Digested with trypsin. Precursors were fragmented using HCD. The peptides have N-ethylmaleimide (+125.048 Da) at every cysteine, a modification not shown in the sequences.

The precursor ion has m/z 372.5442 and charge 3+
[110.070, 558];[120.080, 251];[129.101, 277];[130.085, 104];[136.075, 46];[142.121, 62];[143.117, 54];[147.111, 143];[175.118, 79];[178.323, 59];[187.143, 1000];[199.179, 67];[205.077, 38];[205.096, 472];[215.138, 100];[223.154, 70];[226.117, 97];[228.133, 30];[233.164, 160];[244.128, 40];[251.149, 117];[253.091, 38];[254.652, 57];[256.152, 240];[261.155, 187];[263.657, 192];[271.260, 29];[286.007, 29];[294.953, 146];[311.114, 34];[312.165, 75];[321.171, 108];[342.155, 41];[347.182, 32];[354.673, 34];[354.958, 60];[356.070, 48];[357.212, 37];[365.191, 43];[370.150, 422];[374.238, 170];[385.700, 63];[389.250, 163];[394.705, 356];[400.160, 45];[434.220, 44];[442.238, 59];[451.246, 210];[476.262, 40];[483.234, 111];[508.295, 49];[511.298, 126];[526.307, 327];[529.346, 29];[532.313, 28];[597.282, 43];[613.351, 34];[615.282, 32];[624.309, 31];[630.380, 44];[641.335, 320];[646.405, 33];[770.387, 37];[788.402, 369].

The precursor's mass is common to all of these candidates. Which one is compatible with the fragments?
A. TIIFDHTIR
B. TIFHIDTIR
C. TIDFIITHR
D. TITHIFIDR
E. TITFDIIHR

A, i.e. TIIFDHTIR.

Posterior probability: 99%
Annotated peaks:
m/z 175.118: y1
m/z 389.250: y3
m/z 526.307: y4
m/z 263.657: y4²⁺
m/z 641.335: y5
m/z 321.171: y5²⁺
m/z 788.402: y6
m/z 394.705: y6²⁺
m/z 451.246: y7²⁺
m/z 215.138: b2
m/z 508.295: y4-H2O
m/z 254.652: y4-H2O²⁺
m/z 624.309: y5-NH3
m/z 312.165: y5-H2O²⁺
m/z 770.387: y6-H2O
m/z 385.700: y6-H2O²⁺
m/z 442.238: y7-H2O²⁺
m/z 187.143: a2
m/z 253.091: internal-DH
m/z 400.160: internal-FDH
m/z 110.070: H immonium
m/z 120.080: F immonium